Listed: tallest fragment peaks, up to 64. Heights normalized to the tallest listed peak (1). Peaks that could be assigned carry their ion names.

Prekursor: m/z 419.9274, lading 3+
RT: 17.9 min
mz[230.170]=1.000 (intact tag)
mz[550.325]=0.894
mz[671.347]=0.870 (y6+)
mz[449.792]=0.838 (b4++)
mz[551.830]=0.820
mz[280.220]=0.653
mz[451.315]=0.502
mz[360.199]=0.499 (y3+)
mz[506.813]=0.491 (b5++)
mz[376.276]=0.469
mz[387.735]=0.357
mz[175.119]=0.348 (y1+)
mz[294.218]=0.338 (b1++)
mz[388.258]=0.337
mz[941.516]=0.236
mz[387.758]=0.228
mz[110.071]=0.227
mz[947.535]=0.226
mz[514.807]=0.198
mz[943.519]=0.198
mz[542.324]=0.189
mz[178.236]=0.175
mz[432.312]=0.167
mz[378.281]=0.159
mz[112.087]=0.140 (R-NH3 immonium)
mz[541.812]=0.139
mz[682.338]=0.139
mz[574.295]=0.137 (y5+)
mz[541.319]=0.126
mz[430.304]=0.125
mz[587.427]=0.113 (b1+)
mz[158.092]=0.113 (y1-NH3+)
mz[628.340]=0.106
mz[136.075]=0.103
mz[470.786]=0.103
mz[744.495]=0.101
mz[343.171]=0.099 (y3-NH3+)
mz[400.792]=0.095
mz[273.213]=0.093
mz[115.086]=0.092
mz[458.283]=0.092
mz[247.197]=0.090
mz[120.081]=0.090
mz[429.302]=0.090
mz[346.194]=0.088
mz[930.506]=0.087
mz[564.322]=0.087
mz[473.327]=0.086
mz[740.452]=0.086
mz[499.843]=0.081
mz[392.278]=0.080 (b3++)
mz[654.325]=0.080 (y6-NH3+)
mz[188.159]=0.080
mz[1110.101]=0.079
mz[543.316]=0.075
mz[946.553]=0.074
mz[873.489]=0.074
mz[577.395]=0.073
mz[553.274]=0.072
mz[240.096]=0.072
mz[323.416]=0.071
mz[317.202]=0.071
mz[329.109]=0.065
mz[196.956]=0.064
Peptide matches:
1. (tmt)-K(tmt)PVDNAR (high, 99%)
Mods: a TMT 6/10/11-plex tag on the N-terminus and a TMT 6/10/11-plex tag on K1
Chemical formula: C49[13C]8H98N14[15N]2O15
Monoisotopic mass: 1256.7607 Da
Mass error: -0.2 ppm
Share of listed intensity explained: 36%
Cleavages seen: 6 of 6
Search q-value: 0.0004
Source protein: Calponin-homology (CH) domain-containing protein (FLNB, A0ABI7YC43)
Protein positions: 193-199
Protein's organism: Felis catus
Precursor neutral mass: 1256.760 Da
Residues whose order the peaks leave open: none

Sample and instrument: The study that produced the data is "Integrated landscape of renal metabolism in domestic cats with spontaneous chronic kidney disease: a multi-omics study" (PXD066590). The specimen is from Felis catus. Tissue bead-beaten in RIPA, spiked with beta-lactoglobulin, reduced, alkylated, acetone precipitated, trypsin/Lys-C digested, TMT 6-plex labelled, pooled, RP and SCX cleaned; nanoLC-MS/MS on Orbitrap Fusion Lumos, three injections per TMT set. Experimental condition: material: kidney medulla. Proteins were digested with trypsin. Measured on Orbitrap Fusion Lumos.